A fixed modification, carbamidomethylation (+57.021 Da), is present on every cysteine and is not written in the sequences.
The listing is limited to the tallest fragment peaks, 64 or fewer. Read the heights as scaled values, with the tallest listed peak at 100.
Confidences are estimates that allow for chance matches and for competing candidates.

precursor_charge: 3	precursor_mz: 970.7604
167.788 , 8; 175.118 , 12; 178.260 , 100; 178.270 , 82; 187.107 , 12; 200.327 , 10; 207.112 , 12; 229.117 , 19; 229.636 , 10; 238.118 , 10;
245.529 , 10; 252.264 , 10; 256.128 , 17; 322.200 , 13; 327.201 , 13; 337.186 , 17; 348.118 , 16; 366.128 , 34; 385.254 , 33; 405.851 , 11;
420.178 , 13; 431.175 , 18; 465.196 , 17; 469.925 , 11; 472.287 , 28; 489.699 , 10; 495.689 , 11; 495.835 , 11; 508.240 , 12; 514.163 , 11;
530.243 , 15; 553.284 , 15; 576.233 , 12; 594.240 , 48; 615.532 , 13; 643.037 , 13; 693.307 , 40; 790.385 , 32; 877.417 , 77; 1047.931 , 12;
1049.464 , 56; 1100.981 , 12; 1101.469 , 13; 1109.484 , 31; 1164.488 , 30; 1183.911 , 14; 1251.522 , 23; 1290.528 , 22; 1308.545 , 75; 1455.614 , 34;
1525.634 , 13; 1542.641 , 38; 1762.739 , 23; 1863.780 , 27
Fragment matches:
- y1 +R, 175.12
- y3 +PL, 385.25
- y4 +S, 472.29
- y7 +GTC, 790.39
- y8 +S, 877.42
- y10 +GD, 1049.46
- y11 +D, 1164.49
- y12 +S, 1251.52
- y13 +G, 1308.55
- y14 +F, 1455.61
- y15 +S, 1542.64
- y17 +GY, 1762.74
- y18 +T, 1863.78
- y22++, 1109.48
- b3 +YSD, 366.13
- b4 +V, 465.20
- b5 +E, 594.24
- b6 +V, 693.31
- y13-H2O, 1290.53
- y22-NH3++, 1100.98
- b3-H2O, 348.12
- b5-H2O, 576.23
- internal-SV, 187.11
- internal-VE, 229.12
- internal-PAS-H2O, 238.12
- internal-PAS, 256.13
- internal-SDVE, 431.18
Shortlist: {"YSDVEVPASVTGYSFGSDGDSGTCSPLR": "99%"}
Mass error: -2.3 ppm | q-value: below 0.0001 | Protein match: Alpha-adducin (ADD1, A0A096NZ36) | Protein positions: 407-434 | Order taken from the database: Y1-D3, P7-V10, G12-Y13, G19-D20, G22-C24, P26-L27

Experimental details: Digestion of the proteins employed trypsin. Which instrument and fragmentation? Orbitrap Fusion Lumos and HCD.